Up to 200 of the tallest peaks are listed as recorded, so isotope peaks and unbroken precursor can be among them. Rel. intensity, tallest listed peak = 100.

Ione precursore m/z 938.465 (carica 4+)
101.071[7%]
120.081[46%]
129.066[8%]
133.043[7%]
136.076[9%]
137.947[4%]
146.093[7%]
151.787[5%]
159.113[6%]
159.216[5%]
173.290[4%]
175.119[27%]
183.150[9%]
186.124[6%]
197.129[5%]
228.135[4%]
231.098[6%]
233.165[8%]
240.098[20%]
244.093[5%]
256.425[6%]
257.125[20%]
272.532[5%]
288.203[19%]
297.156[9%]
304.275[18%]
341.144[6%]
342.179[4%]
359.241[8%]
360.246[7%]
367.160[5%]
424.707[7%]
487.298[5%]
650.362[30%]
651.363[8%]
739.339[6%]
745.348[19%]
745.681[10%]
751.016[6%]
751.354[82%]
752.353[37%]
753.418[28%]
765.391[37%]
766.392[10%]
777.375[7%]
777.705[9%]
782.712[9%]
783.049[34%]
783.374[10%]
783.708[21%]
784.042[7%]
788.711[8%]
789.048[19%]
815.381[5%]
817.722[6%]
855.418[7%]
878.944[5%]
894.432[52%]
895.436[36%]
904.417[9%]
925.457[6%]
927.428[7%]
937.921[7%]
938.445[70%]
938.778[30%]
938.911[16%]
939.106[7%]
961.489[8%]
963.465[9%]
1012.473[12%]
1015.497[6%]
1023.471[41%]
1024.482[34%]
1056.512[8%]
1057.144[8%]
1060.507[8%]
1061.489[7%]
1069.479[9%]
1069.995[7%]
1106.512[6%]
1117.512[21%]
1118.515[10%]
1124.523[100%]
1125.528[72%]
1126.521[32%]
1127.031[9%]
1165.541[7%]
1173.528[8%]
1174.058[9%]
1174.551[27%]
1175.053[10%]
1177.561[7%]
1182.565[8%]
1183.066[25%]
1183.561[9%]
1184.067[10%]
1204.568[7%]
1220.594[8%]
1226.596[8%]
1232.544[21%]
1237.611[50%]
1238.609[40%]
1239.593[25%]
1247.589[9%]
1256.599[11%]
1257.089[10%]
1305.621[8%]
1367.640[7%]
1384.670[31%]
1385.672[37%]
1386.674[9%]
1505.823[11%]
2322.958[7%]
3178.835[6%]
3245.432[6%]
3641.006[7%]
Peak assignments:
| m/z | ion |
|---|---|
| 101.071 | imm. Q |
| 120.081 | imm. F |
| 136.076 | imm. Y |
| 175.119 | y1 |
| 288.203 | y2 |
| 342.179 | int VQN |
| 359.241 | y3 |
| 487.298 | y4 |
| 650.362 | y5 |
| 651.363 | y5 13C |
| 765.391 | y6 |
| 766.392 | y6 13C |
| 894.432 | y7 |
| 895.436 | y7 13C |
| 1023.471 | y8 |
| 1024.482 | y8 13C |
| 1106.512 | y9-H2O |
| 1124.523 | y9 |
| 1125.528 | y9 13C |
| 1237.611 | y10 |
| 1238.609 | y10 13C |
| 1367.640 | y11-NH3 |
| 1384.670 | y11 |
| 1385.672 | y11 13C |
| 1386.674 | y11 13C2 |
Match: (ac)-YLRSVQNHNNKSVNESLNNLFITEEDYQALR
Reliability: 90%
Runners-up: none close
Calculated monoisotopic mass: 3749.8398 Da
Bonds covered: 11 of 30
Source protein: Clathrin heavy chain 1 (CLTC, Q00610)
Position in protein: 1451-1481
Protein's organism: Homo sapiens
Precursor neutral mass: 3749.831 Da

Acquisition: Sample organism: Homo sapiens. Sample details: strain: U2OS; material: cells; method: Q Exactive HF; fraction: F4. Fragmentation | HCD.